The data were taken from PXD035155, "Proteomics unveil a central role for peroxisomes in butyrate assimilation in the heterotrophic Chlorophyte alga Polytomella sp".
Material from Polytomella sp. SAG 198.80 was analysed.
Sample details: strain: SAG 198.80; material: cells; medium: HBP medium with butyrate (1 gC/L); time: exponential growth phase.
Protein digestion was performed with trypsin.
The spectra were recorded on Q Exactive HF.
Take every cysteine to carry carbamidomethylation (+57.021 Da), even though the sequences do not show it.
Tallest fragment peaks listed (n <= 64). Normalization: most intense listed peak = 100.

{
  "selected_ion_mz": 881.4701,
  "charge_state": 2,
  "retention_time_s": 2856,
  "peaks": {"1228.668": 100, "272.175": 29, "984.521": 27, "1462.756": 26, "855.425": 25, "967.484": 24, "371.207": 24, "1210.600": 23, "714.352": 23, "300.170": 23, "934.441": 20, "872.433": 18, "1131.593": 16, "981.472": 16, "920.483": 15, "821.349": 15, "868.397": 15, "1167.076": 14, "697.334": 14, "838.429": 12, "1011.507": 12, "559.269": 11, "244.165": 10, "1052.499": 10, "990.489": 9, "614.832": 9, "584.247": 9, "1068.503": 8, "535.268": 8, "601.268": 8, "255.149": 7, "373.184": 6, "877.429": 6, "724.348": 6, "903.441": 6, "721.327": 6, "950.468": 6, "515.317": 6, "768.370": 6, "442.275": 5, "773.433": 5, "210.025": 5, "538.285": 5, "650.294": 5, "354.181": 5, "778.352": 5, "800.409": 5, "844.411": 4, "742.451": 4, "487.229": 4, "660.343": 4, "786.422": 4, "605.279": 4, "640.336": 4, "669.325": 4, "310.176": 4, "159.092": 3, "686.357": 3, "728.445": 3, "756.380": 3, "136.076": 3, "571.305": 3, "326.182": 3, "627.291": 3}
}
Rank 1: WIAYPFQNNISALPK [99%]
Modifications: none | Formula: C85H124N20O21 | Theoretical neutral mass: 1760.9250 Da | Matched intensity: 41% | Backbone bonds with an ion: 7 of 14 | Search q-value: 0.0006 | Protein match: Amine oxidase domain-containing protein (PPAR00522_LOCUS11308, A0A7S0UXR5) | Residues: 98-112 | Observed mass: 1760.926 Da
What each peak is:
136.076 immonium Y
159.092 immonium W
244.165 y2
272.175 a2
300.170 b2
371.207 b3
373.184 PFQ internal
487.229 PFQN internal
515.317 y5
601.268 PFQNN internal
614.832 y11^2
714.352 PFQNNI internal
742.451 y7
1131.593 y10
1228.668 y11
1462.756 y13